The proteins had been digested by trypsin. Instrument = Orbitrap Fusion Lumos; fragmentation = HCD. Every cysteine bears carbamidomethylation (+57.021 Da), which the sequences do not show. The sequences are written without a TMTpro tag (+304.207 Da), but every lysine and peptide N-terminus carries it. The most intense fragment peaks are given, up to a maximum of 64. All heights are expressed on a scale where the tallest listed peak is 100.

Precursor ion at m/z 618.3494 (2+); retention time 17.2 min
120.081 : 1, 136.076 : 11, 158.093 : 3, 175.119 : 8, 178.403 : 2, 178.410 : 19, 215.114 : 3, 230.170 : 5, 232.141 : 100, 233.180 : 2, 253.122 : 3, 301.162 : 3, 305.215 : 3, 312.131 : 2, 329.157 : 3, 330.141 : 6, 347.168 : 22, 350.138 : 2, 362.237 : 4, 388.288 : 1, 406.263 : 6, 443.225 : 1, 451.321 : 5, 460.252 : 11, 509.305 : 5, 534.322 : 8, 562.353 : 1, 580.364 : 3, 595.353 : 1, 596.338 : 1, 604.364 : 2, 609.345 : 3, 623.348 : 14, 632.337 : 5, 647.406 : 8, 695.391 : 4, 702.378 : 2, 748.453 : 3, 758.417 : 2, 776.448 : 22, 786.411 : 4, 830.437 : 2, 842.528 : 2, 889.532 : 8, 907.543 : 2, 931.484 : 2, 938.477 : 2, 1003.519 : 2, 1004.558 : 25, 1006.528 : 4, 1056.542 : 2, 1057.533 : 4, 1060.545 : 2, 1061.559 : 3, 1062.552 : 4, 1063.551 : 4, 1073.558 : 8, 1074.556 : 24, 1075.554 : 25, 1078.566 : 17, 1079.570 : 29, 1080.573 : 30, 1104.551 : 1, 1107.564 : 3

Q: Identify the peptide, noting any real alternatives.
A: TQLEIN(deam)GR
Assignment confidence: 0.99

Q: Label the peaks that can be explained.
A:
  158.09 y1-NH3
  175.12 y1
  215.11 y2-NH3
  232.14 y2
  305.22 intact tag
  329.16 y3-H2O
  330.14 y3-NH3
  347.17 y3
  406.26 b1
  443.23 y4-NH3
  460.25 y4
  534.32 b2
  609.35 precursor-H2O²⁺
  647.41 b3
  702.38 y6
  748.45 a4
  776.45 b4
  830.44 y7
  889.53 b5
  1004.56 b6

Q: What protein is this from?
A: Muscleblind-like protein 1 (MBNL1, Q9NR56), residues 77 to 84; the same sequence is also encoded elsewhere (other genes: 2).

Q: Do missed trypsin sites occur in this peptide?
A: No missed cleavages.

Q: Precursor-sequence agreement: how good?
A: The expected m/z is 618.3494, making the error 0.0 ppm.